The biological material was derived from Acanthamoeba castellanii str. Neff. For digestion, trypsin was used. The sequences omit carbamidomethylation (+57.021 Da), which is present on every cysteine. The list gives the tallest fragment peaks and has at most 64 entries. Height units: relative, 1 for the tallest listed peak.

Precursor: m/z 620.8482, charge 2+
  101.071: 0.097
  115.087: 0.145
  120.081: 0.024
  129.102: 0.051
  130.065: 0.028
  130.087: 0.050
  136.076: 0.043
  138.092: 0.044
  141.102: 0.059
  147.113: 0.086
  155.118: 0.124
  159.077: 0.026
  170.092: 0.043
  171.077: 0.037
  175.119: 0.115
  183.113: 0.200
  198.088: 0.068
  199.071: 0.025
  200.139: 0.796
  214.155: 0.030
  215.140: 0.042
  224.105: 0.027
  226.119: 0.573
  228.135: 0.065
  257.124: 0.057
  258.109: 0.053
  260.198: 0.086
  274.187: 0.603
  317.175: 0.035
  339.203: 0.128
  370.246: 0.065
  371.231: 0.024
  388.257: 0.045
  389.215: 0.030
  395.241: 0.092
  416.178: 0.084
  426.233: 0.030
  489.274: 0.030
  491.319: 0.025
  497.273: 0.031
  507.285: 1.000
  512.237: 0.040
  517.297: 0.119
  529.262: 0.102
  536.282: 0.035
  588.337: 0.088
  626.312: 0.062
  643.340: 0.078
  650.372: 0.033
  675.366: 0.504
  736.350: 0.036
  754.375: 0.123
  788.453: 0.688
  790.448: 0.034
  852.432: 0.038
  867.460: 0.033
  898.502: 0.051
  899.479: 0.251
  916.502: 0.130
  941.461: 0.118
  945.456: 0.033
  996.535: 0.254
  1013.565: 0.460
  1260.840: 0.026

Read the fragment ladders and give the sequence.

The 2+ precursor at m/z 620.8482 corresponds to a neutral mass of 1239.682 Da.

y ladder (C-terminus first), start = water + proton (19.018):
y1 147.113: +128.095 = K
y2 260.198: +113.085 = L/I
y3 388.257: +128.059 = Q
y4 517.297: +129.040 = E
y5 588.337: +71.040 = A
y6 675.366: +87.029 = S
y7 788.453: +113.087 = L/I
y8 916.502: +128.049 = Q
y9 1013.565: +97.063 = P
From the last y ion to the intact peptide (MH+): 227.12 = a gap that may be A + R, or L/I + N, or Q + V (this step gives no order)

The steps fix (227.12 Da)PQLSAEQLK, where a mass stands for residues that they leave open. Read L as L or I.

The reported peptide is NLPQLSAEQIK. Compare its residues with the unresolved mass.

The gap of 227.12 is NL, calculated 227.127.
Peptide mass: 1239.682 Da (calculated).

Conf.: 0.99
Peaks accounted for: y9++ (507.29) | a2 (200.14) | y7 (788.45) | int PQ (226.12) | y6 (675.37) | y9 (1013.57) | y9-NH3 (996.54) | y8-NH3 (899.48) | y8 (916.50) | int LPQ (339.20) | y4 (517.30) | Imm-Q (101.07) | y5 (588.34) | y1 (147.11) | y2 (260.20) | int SAEQ (416.18) | y3-H2O (370.25) | b2 (228.14) | int PQLSAE (626.31) | int EQ (258.11) | y8-H2O (898.50) | y1-H2O (129.10) | y1-NH3 (130.09) | y3 (388.26) | int PQLSA (497.27) | int PQLS (426.23) | int SA (159.08) | y3-NH3 (371.23)